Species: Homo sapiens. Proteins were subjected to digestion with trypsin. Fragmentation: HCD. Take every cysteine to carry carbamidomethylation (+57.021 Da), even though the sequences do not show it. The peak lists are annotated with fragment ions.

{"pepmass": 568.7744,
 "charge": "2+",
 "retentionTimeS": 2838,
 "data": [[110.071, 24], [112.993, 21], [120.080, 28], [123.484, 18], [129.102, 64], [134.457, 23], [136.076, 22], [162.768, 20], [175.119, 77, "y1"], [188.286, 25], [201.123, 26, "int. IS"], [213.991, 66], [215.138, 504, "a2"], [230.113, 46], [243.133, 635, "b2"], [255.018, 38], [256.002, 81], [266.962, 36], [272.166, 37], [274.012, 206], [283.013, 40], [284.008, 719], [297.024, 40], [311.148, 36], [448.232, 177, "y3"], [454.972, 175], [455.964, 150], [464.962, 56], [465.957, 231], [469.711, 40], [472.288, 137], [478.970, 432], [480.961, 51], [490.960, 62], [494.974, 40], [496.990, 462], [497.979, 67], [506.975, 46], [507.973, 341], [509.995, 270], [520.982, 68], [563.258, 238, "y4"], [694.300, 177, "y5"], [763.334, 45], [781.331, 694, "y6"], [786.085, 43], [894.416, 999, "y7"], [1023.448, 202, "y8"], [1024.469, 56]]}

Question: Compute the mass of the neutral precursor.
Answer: Take the m/z, subtract 1.00728, multiply what remains by 2, and you get 1135.534 Da.

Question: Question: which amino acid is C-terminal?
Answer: Arginine (R).

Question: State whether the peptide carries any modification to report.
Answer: No, none.

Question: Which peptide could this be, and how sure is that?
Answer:
1. IEISMDCIR (secure, 99%)